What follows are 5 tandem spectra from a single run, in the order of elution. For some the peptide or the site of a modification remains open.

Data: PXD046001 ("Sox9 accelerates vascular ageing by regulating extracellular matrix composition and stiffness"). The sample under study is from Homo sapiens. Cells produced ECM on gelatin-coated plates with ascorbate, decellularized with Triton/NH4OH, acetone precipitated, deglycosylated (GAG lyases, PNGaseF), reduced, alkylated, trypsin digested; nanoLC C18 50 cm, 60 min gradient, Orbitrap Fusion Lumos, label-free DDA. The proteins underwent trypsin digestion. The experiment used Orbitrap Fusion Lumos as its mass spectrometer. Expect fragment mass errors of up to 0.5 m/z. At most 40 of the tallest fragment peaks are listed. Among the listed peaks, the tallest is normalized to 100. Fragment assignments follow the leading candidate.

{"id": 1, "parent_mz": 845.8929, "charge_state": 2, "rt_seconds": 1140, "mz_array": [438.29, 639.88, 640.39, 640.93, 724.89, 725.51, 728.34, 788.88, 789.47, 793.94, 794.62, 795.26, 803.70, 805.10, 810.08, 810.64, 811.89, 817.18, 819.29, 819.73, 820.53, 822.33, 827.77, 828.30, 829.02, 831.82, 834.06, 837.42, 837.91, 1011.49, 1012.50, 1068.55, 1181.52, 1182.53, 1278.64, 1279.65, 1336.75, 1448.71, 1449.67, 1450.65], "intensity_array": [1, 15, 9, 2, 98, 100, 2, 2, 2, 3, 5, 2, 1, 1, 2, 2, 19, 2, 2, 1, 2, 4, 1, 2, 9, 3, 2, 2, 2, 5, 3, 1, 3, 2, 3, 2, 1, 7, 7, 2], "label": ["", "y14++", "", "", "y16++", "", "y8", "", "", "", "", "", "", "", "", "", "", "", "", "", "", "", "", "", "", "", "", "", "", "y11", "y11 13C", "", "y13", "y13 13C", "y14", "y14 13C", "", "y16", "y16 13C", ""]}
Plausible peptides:
* NQP[Oxidation]GPP[Oxidation]GP[Oxidation]P[Oxidation]GPP[Oxidation]GSAGAR 35%

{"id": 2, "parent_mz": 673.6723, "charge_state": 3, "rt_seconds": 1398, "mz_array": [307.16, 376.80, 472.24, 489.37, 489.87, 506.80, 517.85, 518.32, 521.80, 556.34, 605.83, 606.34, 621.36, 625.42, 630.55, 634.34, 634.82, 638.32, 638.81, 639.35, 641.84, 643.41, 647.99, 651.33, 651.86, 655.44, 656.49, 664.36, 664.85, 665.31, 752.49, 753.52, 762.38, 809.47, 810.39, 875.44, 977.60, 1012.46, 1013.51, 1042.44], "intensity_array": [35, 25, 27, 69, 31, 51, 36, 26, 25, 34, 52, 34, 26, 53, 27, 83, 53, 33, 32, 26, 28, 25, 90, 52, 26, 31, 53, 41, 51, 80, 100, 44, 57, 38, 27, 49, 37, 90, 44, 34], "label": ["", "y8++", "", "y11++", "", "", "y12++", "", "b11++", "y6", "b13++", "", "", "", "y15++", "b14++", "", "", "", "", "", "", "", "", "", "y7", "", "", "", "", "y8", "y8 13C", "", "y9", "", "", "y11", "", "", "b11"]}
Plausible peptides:
* [Carbamidomethyl]-SGDRGETGPAGPAGPVGPVGAR 25%
* SGD[Carbamidomethyl]RGETGPAGPAGPVGPVGAR 5%
* SGDRGE[Carbamidomethyl]TGPAGPAGPVGPVGAR 5%

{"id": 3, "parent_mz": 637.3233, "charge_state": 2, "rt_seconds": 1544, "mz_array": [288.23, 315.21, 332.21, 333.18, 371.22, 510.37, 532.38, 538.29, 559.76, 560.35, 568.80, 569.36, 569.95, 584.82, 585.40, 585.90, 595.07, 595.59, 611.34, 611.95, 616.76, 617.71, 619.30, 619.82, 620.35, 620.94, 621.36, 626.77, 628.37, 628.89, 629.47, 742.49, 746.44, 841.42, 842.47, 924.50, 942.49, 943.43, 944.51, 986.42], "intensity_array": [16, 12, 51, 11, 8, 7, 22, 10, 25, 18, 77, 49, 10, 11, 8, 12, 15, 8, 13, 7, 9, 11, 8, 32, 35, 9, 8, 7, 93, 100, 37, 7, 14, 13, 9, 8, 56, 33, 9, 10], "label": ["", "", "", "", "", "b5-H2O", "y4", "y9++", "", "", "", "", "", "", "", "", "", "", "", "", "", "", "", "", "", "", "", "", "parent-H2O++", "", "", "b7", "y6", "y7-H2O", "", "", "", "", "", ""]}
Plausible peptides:
* VVESLDVGQD[Carbamidomethyl]R 25%

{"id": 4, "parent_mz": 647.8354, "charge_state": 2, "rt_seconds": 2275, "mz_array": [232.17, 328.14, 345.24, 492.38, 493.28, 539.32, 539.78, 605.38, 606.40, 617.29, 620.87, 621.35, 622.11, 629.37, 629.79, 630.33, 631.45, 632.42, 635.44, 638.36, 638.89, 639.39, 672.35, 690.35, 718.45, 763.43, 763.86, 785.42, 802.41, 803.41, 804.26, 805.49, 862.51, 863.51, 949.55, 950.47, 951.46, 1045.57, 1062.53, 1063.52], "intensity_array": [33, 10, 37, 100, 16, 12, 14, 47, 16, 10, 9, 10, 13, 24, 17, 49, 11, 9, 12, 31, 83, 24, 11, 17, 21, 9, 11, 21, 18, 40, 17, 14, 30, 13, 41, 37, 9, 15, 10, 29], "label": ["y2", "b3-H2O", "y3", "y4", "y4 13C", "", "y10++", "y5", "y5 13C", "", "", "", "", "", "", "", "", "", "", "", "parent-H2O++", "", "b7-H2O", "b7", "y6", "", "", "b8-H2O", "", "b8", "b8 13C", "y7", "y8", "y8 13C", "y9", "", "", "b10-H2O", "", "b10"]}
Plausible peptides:
* DTQ[Deamidated]SGSLLFIGR 95%
Elemental formula: C56H91N15O20
Explained intensity: 66%
Taxon: Homo sapiens
Order not shown by the fragments: D1-T2, G11-R12

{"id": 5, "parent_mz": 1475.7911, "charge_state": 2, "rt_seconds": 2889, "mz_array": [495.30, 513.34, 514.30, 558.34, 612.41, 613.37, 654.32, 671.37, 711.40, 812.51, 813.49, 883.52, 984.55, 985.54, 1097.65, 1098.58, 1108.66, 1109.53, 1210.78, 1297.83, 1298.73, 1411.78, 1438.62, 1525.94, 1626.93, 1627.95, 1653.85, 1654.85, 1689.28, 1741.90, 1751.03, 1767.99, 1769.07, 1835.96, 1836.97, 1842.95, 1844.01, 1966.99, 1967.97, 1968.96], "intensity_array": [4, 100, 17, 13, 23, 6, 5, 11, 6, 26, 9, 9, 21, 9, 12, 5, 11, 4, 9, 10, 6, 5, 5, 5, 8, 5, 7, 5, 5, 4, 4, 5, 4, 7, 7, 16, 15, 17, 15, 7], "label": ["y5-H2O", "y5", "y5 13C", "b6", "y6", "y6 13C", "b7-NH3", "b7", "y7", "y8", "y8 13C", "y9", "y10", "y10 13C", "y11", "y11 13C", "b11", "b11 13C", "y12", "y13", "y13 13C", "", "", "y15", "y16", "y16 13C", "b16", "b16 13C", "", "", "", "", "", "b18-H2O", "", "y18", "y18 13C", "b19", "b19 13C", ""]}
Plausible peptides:
* [Carbamidomethyl]-VGSAADIPINISETDLSLLTATVVPPSGR 60%
* VGSAAD[Carbamidomethyl]IPINISETDLSLLTATVVPPSGR 10%